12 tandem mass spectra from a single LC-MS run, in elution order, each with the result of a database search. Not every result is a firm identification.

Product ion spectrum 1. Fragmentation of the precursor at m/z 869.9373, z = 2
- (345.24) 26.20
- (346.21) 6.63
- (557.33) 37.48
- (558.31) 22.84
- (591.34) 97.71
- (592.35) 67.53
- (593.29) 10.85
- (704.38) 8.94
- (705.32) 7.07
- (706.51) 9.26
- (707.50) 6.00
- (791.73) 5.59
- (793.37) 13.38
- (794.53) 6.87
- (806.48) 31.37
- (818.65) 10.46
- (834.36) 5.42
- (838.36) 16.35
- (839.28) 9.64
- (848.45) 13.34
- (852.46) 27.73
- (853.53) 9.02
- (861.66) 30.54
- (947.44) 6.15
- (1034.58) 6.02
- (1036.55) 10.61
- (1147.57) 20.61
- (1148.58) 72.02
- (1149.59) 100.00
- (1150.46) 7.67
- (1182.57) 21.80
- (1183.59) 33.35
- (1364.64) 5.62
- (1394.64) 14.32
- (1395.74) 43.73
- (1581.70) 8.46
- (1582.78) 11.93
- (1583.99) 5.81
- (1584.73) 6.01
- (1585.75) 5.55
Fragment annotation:
y4 591.34
y5 706.51
y6 793.37
y9 1182.57
y11 1394.64
b1 345.24
b3 557.33
b4 704.38
b5 818.65
b8 1148.58
y6 13C 794.53
Candidates, best first: {"(+229.16)-DPDFNQSN(+0.98)GGTK(+229.16)": "90%"}
PTMs: a TMT 6/10/11-plex tag on the N-terminus, deamidation on N8 and a TMT 6/10/11-plex tag on K12
Share of listed intensity explained: 37%
Bonds covered: 7 of 11
Observed mass: 1737.860 Da

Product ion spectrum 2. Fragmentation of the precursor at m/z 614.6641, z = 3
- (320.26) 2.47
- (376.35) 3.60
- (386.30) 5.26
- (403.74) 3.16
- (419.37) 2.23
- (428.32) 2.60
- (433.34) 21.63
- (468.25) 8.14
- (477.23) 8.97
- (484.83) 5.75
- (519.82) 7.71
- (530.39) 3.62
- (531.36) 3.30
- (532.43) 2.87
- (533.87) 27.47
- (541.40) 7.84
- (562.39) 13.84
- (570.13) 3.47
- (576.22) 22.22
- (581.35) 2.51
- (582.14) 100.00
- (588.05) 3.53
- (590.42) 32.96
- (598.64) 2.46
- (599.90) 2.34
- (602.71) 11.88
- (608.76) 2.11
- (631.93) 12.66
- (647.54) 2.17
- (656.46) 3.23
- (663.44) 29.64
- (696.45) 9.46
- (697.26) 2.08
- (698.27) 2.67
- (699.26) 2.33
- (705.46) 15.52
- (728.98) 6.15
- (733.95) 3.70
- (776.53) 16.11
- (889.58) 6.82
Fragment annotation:
y1 376.35
y2 433.34
y3 562.39
y4 663.44
y5 776.53
y6 889.58
y11^2 728.98
b1 386.30
b6^2 477.23
b7^2 533.87
b8^2 590.42
b10^2 705.46
b11^2 733.95
y9-H3PO4^2 588.05
b4-H3PO4^2 320.26
b6-H3PO4^2 428.32
b6-H2O^2 468.25
b7-H3PO4^2 484.83
b8-H3PO4^2 541.40
b10-H3PO4^2 656.46
b10-H2O^2 696.45
precursor-H3PO4^3 582.14
Candidates, best first: {"(+229.16)-RPSS(+79.97)SEIITEGK(+229.16)": "60%", "(+229.16)-RPSSS(+79.97)EIITEGK(+229.16)": "20%", "(+229.16)-RPS(+79.97)SSEIITEGK(+229.16)": "15%"}
Localization is not certain.
Observed mass: 1840.970 Da

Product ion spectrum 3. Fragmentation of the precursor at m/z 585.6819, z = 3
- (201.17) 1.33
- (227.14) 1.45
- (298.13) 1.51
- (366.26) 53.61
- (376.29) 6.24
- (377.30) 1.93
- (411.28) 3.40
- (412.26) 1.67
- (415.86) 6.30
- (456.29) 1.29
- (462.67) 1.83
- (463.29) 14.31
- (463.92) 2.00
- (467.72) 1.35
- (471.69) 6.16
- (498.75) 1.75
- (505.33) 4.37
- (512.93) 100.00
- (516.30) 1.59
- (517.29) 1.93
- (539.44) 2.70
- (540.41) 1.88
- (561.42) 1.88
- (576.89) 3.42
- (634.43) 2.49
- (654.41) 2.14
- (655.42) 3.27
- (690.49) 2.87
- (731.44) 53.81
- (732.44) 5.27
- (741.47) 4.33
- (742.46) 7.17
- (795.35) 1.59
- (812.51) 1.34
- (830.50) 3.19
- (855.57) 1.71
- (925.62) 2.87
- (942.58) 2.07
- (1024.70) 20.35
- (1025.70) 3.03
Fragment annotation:
y1 376.29
y2 505.33
y3 634.43
y4 731.44
y4^2 366.26
y5 830.50
y5^2 415.86
b6 925.62
b7 1024.70
b7^2 512.93
b6^2 or y6-H2O^2 463.29
y1 13C 377.30
y4 13C 732.44
b7 13C 1025.70
Candidates, best first: {"K(+229.16)LDPEIVPEEK(+229.16)": "95%"}
PTMs: a TMT 6/10/11-plex tag on K1 and a TMT 6/10/11-plex tag on K11
Share of listed intensity explained: 81%
Bonds covered: 5 of 10
Observed mass: 1754.024 Da

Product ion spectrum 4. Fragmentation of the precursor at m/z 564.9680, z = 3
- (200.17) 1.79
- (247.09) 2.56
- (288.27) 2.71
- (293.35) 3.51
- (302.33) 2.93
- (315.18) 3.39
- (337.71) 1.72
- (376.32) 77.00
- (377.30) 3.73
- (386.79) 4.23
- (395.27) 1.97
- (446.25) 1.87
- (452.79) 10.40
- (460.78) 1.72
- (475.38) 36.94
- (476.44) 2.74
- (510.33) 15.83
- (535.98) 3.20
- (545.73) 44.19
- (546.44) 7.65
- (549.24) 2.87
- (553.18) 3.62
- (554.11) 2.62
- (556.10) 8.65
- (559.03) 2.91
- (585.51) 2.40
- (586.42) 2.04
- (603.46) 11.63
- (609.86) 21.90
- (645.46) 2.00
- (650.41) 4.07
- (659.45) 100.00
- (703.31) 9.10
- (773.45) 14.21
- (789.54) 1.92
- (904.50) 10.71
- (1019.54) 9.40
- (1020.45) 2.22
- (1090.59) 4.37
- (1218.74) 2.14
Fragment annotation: nothing assigned
Candidates, best first: no peptide assigned
Observed mass: 1691.882 Da

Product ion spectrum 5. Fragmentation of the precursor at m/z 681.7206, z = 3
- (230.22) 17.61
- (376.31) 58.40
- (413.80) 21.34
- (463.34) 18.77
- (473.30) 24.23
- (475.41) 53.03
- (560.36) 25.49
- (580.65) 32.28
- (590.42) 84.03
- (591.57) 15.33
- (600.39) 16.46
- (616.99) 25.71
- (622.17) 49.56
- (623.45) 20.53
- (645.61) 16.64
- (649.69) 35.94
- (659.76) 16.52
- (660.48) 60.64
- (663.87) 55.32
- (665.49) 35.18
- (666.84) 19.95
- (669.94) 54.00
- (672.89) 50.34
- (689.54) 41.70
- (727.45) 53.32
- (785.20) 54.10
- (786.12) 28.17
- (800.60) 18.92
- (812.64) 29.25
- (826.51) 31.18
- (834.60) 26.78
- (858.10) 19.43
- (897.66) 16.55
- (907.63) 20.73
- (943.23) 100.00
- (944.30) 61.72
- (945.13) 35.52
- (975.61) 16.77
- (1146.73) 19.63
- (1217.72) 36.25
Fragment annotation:
y1 376.31
y2 475.41
y3 590.42
y4 689.54
y5 826.51
y5^2 413.80
y6 897.66
b7 1146.73
b8 1217.72
b10^2 727.45
b11^2 785.20
b8-H2O^2 600.39
b12^2 or y12-H2O^2 834.60
y3 13C 591.57
Candidates, best first: {"K(+229.16)WQTMIEAHVDVK(+229.16)": "85%", "(+229.16)-KWQTMIEAHVDVK(+229.16)": "10%"}
Localization is not certain.
PTMs: a TMT 6/10/11-plex tag on K1 and a TMT 6/10/11-plex tag on K13
Share of listed intensity explained: 37%
Bonds covered: 6 of 12
Observed mass: 2042.140 Da

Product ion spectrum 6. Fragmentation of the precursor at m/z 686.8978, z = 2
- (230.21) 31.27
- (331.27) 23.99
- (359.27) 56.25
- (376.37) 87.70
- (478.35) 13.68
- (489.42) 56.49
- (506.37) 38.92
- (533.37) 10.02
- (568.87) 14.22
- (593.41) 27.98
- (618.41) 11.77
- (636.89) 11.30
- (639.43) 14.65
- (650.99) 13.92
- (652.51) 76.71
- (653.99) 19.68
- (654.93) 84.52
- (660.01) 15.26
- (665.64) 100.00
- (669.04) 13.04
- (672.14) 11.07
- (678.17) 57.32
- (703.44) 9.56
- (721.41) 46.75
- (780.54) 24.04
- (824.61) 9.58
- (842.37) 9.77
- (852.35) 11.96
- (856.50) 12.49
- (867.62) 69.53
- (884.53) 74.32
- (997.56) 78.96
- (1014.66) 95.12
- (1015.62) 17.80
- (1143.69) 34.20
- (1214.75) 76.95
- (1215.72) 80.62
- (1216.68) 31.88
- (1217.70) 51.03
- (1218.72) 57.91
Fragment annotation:
y1 376.37
y2 489.42
y3 652.51
y4 780.54
y5 867.62
y6 1014.66
b1 359.27
b2 506.37
b3 593.41
b4 721.41
b5 884.53
b6 997.56
b4-H2O 703.44
a1 331.27
a2 478.35
a5 856.50
precursor-H2O^2 678.17
y6 13C 1015.62
Candidates, best first: {"(+229.16)-Q(+0.98)FSQYIK(+229.16)": "99%"}
PTMs: a TMT 6/10/11-plex tag on the N-terminus, deamidation on Q1 and a TMT 6/10/11-plex tag on K7
Share of listed intensity explained: 55%
Bonds covered: 6 of 6
Observed mass: 1371.781 Da

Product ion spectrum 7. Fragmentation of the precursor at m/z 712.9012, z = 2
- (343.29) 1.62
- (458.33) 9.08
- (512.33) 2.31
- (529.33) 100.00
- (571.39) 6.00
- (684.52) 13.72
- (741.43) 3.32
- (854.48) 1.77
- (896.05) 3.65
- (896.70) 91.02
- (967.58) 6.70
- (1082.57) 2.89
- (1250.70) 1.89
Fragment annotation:
y4 529.33
y6 741.43
y7 854.48
y8 967.58
y9 1082.57
b1 343.29
b2 458.33
b3 571.39
b4 684.52
b6 896.70
b9 1250.70
y4-NH3 512.33
Candidates, best first: {"(+229.16)-IDIIPN(+0.98)PQER": "99%"}
PTMs: a TMT 6/10/11-plex tag on the N-terminus and deamidation on N6
Share of listed intensity explained: 99%
Bonds covered: 6 of 9
Observed mass: 1423.788 Da

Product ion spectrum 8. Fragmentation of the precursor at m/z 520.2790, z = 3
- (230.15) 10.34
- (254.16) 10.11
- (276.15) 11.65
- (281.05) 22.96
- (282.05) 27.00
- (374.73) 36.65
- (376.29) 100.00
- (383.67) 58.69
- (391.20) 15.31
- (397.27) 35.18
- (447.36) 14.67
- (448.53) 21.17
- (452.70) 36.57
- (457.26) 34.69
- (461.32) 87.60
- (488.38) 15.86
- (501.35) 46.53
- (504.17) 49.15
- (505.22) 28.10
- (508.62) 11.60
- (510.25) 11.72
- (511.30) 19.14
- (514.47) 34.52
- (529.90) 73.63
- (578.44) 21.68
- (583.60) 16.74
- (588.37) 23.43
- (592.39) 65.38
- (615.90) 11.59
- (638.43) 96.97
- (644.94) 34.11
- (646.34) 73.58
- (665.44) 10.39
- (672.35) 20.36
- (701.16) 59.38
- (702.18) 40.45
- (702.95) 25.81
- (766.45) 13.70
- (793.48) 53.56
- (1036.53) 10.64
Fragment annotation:
y1 376.29
y3 638.43
y4 766.45
y5^2 457.26
y8^2 644.94
b5 646.34
b6 793.48
b6^2 397.27
b7^2 461.32
b8 1036.53
b9^2 592.39
y7-H2O^2 578.44
b2-NH3 254.16
b9-H2O^2 583.60
Candidates, best first: {"NRDFLFQDFK(+229.16)": "99%"}
PTMs: a TMT 6/10/11-plex tag on K10
Share of listed intensity explained: 47%
Bonds covered: 6 of 9
Observed mass: 1557.815 Da

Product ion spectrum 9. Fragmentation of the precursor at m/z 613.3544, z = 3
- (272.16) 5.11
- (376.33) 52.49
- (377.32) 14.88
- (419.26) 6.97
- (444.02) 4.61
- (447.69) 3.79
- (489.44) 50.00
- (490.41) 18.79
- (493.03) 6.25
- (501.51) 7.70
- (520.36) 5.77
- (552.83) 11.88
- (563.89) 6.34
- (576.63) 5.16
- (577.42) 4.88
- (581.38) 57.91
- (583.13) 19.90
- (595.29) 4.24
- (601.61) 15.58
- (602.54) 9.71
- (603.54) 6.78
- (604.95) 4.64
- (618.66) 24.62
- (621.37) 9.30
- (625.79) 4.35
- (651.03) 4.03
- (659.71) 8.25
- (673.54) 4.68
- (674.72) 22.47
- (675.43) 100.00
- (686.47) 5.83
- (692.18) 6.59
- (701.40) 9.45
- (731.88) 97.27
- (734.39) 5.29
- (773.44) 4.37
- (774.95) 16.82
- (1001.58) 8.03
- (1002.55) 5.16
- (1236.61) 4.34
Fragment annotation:
y1 376.33
y2 489.44
y3 602.54
y4 673.54
b5 773.44
b6^2 444.02
b7 1001.58
b7^2 501.51
b8^2 583.13
b9^2 618.66
b10^2 674.72
b11^2 731.88
y1 13C 377.32
y2 13C 490.41
b7 13C 1002.55
Candidates, best first: {"(+229.16)-VSNENLDYAILK(+229.16) as its M+1 isotope": "95%"}
PTMs: a TMT 6/10/11-plex tag on the N-terminus and a TMT 6/10/11-plex tag on K12
Share of listed intensity explained: 52%
Bonds covered: 7 of 11
Observed mass: 1837.041 Da (M+1 peak)

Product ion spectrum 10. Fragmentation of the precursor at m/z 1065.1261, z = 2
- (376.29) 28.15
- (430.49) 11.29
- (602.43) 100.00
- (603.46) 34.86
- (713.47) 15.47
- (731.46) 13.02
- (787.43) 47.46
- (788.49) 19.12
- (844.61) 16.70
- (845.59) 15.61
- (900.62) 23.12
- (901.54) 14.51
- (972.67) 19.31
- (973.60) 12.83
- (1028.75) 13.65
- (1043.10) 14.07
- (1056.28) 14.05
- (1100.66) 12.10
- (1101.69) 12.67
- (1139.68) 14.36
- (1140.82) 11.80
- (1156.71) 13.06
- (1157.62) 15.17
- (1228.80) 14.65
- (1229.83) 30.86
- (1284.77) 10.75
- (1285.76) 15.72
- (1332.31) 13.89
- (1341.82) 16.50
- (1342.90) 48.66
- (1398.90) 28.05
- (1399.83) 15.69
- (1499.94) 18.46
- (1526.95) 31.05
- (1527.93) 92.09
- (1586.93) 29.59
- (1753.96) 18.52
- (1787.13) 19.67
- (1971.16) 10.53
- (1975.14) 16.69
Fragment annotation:
y1 376.29
y3 602.43
y5 787.43
y6 900.62
y7 1028.75
y8 1156.71
y9 1284.77
b2 430.49
b5 731.46
b6 844.61
b7 972.67
b8 1100.66
b9 1228.80
b10 1341.82
b11 1398.90
b12 1526.95
y8-NH3 1139.68
b5-H2O or y4-NH3 713.47
y3 13C 603.46
y5 13C 788.49
y6 13C 901.54
b7 13C 973.60
y8-NH3 13C 1140.82
b11 13C 1399.83
Candidates, best first: {"(+229.16)-ISLSTLQQQLGQPEK(+229.16) as its M+1 isotope": "85%", "(+229.16)-ISLSTLQQ(+0.98)QLGQPEK(+229.16)": "5%"}
A deamidated peptide is hard to tell from a heavier isotope of the unmodified one.
PTMs: a TMT 6/10/11-plex tag on the N-terminus and a TMT 6/10/11-plex tag on K15
Share of listed intensity explained: 58%
Bonds covered: 10 of 14
Observed mass: 2128.238 Da (M+1 peak)

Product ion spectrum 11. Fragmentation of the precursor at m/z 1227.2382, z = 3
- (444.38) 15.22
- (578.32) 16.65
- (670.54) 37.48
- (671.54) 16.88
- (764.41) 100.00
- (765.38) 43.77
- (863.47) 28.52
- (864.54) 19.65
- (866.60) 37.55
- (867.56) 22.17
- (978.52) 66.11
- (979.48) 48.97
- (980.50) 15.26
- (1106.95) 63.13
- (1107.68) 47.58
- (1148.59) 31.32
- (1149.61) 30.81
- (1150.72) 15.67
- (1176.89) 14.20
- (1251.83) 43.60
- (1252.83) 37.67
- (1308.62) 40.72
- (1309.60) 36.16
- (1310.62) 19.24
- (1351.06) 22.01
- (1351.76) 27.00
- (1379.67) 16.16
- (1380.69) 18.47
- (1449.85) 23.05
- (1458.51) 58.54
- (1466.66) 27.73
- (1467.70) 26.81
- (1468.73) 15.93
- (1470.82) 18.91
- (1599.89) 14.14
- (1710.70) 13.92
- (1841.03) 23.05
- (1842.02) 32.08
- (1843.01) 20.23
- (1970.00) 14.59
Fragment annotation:
y4 578.32
y6 764.41
y7 863.47
y8 978.52
y10 1148.59
y11 1308.62
y12 1379.67
y13 1466.66
b2 444.38
b4 670.54
b6 866.60
b10 1251.83
b15 1841.03
b18^2 1106.95
b23^2 1351.06
b20-H2O^2 1176.89
b4 13C 671.54
y6 13C 765.38
y7 13C 864.54
b6 13C 867.56
y8 13C 979.48
b10 13C 1252.83
y11 13C 1309.60
y13 13C 1467.70
b15 13C 1842.02
Candidates, best first: {"(+229.16)-TLPEPVGTQVSMEEIQNESAC(+57.02)GLDVGEC(+57.02)ENR as its M+2 isotope": "45%", "(+229.16)-TLPEPVGTQVSMEEIQN(+0.98)ESAC(+57.02)GLDVGEC(+57.02)ENR as its M+1 isotope": "20%", "(+229.16)-TLPEPVGTQ(+0.98)VSMEEIQNESAC(+57.02)GLDVGEC(+57.02)ENR as its M+1 isotope": "20%", "(+229.16)-TLPEPVGTQVSMEEIQ(+0.98)NESAC(+57.02)GLDVGEC(+57.02)ENR as its M+1 isotope": "5%"}
A deamidated peptide is hard to tell from a heavier isotope of the unmodified one.
Observed mass: 3678.693 Da (M+2 peak)

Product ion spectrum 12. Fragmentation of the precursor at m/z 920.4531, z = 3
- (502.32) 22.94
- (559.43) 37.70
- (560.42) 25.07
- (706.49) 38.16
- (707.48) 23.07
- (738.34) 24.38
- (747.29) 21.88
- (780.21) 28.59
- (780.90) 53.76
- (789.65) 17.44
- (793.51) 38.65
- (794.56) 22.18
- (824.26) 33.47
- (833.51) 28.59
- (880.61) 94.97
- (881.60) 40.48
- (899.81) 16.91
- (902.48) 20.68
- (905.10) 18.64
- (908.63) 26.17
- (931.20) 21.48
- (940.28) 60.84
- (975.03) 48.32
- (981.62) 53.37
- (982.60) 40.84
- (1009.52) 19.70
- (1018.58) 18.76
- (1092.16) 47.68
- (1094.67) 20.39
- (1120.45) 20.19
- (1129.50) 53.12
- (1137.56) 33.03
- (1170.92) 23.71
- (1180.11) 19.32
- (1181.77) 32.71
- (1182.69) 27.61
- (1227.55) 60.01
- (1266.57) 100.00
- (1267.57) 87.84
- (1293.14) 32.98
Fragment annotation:
y4 502.32
y5 559.43
y6 706.49
y7 793.51
y8 880.61
y9 981.62
y10 1094.67
y11 1181.77
y14^2 747.29
b8 1137.56
b9 1266.57
b12^2 789.65
b15^2 940.28
b19^2 1129.50
b15-H2O^2 931.20
y6 13C 707.48
y7 13C 794.56
y8 13C 881.60
y9 13C 982.60
y11 13C 1182.69
b9 13C 1267.57
Candidates, best first: {"(+229.16)-SC(+57.02)SQNDSEEPTLSLTSSFGTILR as its M+1 isotope": "60%", "(+229.16)-SC(+57.02)SQN(+0.98)DSEEPTLSLTSSFGTILR": "20%", "(+229.16)-SC(+57.02)SQ(+0.98)NDSEEPTLSLTSSFGTILR": "5%"}
A deamidated peptide is hard to tell from a heavier isotope of the unmodified one.
Observed mass: 2758.337 Da (M+1 peak)

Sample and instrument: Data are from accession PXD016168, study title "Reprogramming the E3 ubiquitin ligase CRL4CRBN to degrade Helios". The sample is from Homo sapiens. Conditions of this sample: run type: fraction series; strain: Jurkat; material: cells; health: T-cell acute lymphoblastic leukemia cell line; time: 4 hours; tmt channels: vehicle (DMSO) x3, ALV1 1 µM, ALV2 1 µM; fraction: 22. The peptides result from digestion with trypsin. The peptide ions were fragmented by CID; the mass spectrometer was Orbitrap Fusion Lumos. Expect fragment mass errors of up to 0.5 m/z.